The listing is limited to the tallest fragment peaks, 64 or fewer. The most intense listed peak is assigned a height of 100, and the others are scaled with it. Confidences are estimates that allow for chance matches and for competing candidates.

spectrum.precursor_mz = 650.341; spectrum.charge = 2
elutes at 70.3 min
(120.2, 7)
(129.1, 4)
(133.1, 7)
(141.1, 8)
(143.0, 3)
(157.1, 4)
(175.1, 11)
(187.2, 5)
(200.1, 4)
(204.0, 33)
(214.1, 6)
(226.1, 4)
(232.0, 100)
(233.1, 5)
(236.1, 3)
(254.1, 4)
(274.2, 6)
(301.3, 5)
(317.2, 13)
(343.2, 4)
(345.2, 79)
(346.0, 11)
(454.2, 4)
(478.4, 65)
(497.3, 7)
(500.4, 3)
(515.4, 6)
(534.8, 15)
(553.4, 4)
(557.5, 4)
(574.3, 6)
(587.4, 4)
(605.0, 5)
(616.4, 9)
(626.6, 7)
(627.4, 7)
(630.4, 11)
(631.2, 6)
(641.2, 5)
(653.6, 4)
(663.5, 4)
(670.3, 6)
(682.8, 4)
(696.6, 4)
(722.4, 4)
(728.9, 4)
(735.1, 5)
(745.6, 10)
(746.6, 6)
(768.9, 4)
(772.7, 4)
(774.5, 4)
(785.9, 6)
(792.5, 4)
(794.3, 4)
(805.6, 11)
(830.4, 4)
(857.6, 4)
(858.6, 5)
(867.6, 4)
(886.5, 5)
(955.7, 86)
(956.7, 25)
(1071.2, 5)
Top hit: C(+57.02)AIPLDQVLDR
Probability: 0.99
Elemental formula: C55H94N16O18S
Calculated mass: 1298.6653 Da
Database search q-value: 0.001
Residues whose order the peaks leave open: C1-A2, Q7-D10
Fragment ions:
(120.2, 7) <unassigned>
(129.1, 4) <unassigned>
(133.1, 7) <a1>
(141.1, 8) <unassigned>
(143.0, 3) <unassigned>
(157.1, 4) <y1-H2O>
(175.1, 11) <y1>
(187.2, 5) <unassigned>
(200.1, 4) <unassigned>
(204.0, 33) <a2>
(214.1, 6) <b2-H2O>
(226.1, 4) <unassigned>
(232.0, 100) <b2>
(233.1, 5) <unassigned>
(236.1, 3) <unassigned>
(254.1, 4) <unassigned>
(274.2, 6) <unassigned>
(301.3, 5) <unassigned>
(317.2, 13) <a3>
(343.2, 4) <unassigned>
(345.2, 79) <b3>
(346.0, 11) <unassigned>
(454.2, 4) <unassigned>
(478.4, 65) <y8++>
(497.3, 7) <unassigned>
(500.4, 3) <unassigned>
(515.4, 6) <unassigned>
(534.8, 15) <y9++>
(553.4, 4) <unassigned>
(557.5, 4) <unassigned>
(574.3, 6) <unassigned>
(587.4, 4) <unassigned>
(605.0, 5) <unassigned>
(616.4, 9) <unassigned>
(626.6, 7) <unassigned>
(627.4, 7) <unassigned>
(630.4, 11) <y5>
(631.2, 6) <unassigned>
(641.2, 5) <unassigned>
(653.6, 4) <unassigned>
(663.5, 4) <unassigned>
(670.3, 6) <b6>
(682.8, 4) <unassigned>
(696.6, 4) <unassigned>
(722.4, 4) <unassigned>
(728.9, 4) <unassigned>
(735.1, 5) <unassigned>
(745.6, 10) <y6>
(746.6, 6) <unassigned>
(768.9, 4) <unassigned>
(772.7, 4) <unassigned>
(774.5, 4) <unassigned>
(785.9, 6) <unassigned>
(792.5, 4) <unassigned>
(794.3, 4) <unassigned>
(805.6, 11) <unassigned>
(830.4, 4) <unassigned>
(857.6, 4) <unassigned>
(858.6, 5) <y7>
(867.6, 4) <unassigned>
(886.5, 5) <unassigned>
(955.7, 86) <y8>
(956.7, 25) <y8 13C>
(1071.2, 5) <unassigned>

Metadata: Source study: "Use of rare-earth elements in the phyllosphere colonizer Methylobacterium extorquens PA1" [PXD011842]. Organism(s): Methylorubrum extorquens PA1. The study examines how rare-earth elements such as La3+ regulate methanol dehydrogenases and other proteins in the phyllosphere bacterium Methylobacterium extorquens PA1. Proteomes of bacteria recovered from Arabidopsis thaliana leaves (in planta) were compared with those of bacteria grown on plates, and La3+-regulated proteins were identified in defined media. Experimental condition: strain: PA1; material: bacterial cells. Proteins were subjected to digestion with trypsin. The spectra come from Orbitrap Fusion, and fragmentation was by HCD. Fragment tolerance: 0.5 m/z.